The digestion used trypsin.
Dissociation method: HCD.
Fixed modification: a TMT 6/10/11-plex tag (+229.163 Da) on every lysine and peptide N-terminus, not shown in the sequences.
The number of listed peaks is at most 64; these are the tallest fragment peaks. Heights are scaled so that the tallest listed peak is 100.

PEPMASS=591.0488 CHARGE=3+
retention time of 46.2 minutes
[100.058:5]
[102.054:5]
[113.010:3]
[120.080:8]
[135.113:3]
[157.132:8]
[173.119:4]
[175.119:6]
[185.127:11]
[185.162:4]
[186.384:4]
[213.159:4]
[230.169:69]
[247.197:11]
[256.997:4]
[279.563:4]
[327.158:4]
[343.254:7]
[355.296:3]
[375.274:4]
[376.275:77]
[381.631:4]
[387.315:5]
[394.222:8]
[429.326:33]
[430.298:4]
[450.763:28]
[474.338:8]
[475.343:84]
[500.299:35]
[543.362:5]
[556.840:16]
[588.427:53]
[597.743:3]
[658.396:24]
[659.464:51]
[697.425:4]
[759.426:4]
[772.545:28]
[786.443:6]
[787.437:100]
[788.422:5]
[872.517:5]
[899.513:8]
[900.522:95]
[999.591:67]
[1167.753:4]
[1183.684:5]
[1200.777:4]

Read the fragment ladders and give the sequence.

The precursor's neutral mass is 1770.125 Da, given m/z 591.0488 and charge 3+.

y series, read from the C-terminus, starting from water plus a proton (19.018):
y1 376.275: +357.257 = K(+229.16)
y2 475.343: +99.068 = V
y3 588.427: +113.084 = L/I
y4 659.464: +71.037 = A
y5 772.545: +113.081 = L/I
Final y -> MH+: 998.59 = a gap, left open

b-ion series, N-terminus onward, starting at 1.007 (a proton):
b1 343.254: +342.247 = L/I with the terminal +229.16
b ion 658.396: +315.142 = a gap, left open
b ion 787.437: +129.041 = E
b ion 900.522: +113.085 = L/I
b ion 999.591: +99.069 = V

Putting the steps together: L[315.142]ELVLALVK. This is not a full sequence. Each L may be isoleucine.

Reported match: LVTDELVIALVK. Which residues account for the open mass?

VTD weighs 315.143, for the gap of 315.142.
The peptide's calculated mass is 1770.127 Da.

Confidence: good
Annotated peaks:
102.05 → imm E
157.13 → internal IA-CO
185.13 → internal IA
185.16 → internal LV-CO
213.16 → internal LV
230.17 → intact tag
343.25 → b1
376.28 → y1
475.34 → y2
588.43 → y3
658.40 → b4
659.46 → y4
772.55 → y5
787.44 → b5
900.52 → b6
999.59 → b7